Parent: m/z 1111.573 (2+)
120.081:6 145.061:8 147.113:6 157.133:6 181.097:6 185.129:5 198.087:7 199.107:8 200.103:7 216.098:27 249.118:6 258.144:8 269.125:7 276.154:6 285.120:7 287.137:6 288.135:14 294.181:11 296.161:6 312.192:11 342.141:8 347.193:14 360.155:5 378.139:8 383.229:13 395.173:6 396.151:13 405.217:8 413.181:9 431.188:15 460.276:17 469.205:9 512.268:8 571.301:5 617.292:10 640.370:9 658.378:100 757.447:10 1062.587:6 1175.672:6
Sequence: GSSQAIGMVTDIGTFVPTLAEK, probability 99%
Mods: none; Chemical formula: C97H160N24O33S; Calculated monoisotopic mass: 2221.1300 Da; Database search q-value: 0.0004
Interpreted peaks: imm F at 120.081; b_2 at 145.061; y_1 at 147.113; internal-AI-CO at 157.133; internal-PT-H2O at 181.097; internal-AI at 185.129; internal-SQ-H2O at 198.087; internal-PT at 199.107; internal-QA at 200.103; internal-SQ at 216.098; y_2-H2O at 258.144; internal-SQA-H2O at 269.125; y_2 at 276.154; internal-SQA at 287.137; internal-PTL-H2O at 294.181; internal-PTL at 312.192; b_4-H2O at 342.141; y_3 at 347.193; b_4 at 360.155; internal-PTLA at 383.229; internal-GTFV at 405.217; b_5-H2O at 413.181; b_5 at 431.188; y_4 at 460.276; y_6-H2O at 640.370; y_6 at 658.378; y_7 at 757.447; y_10 at 1062.587; y_11 at 1175.672

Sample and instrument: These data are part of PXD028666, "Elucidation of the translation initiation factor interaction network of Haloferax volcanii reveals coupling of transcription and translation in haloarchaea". This sample is of Haloferax volcanii origin. Sample details: material: cytoplasmic extract, nickel affinity eluate; extract: His6-tag co-affinity isolation, tryptic digest. Proteolysis: trypsin. Fragmentation was carried out by HCD, with LTQ Orbitrap Velos as the instrument.